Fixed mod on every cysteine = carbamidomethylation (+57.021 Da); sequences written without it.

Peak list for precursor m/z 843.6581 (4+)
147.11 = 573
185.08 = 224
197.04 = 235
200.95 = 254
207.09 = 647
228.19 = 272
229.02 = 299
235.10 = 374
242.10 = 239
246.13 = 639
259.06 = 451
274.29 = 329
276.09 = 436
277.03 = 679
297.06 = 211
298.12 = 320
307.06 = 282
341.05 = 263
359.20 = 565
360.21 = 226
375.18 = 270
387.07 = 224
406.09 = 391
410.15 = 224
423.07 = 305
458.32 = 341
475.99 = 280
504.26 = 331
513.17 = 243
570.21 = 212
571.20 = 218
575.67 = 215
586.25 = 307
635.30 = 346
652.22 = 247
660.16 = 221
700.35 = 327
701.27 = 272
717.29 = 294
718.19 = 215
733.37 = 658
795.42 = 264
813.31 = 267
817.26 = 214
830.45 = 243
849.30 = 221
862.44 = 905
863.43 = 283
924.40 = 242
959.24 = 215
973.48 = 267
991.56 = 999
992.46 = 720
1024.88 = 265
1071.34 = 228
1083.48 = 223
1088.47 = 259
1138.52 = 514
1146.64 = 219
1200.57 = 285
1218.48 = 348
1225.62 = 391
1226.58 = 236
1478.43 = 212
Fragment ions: 147.11 [y1 +K] | 246.13 [y2 +V] | 359.20 [y3 +L] | 458.32 [y4 +V] | 586.25 [y5 +Q] | 733.37 [y6 +F] | 862.44 [y7 +E] | 991.56 [y8 +E] | 1138.52 [y9 +F] | 570.21 [y9++] | 1225.62 [y10 +S] | 242.10 [b3 +GPS] | 571.20 [b6 +TLD] | 700.35 [b7 +E] | 813.31 [b8 +L] | 1218.48 [b11 +FEE] | 1024.88 [b19++] | 228.19 [y2-H2O] | 973.48 [y8-H2O] | 795.42 [b8-H2O] | 1200.57 [b11-H2O] | 863.43 [y7 13C] | 992.46 [y8 13C] | 1226.58 [y10 13C]
Call: GPSTLDELFEELDKN[+0.9840]GDGEVSFEEFQVLVK (0.75)

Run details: Digestion protease: trypsin. Tandem mass spectra were obtained by HCD. Fragment m/z values are accurate only to about 0.5.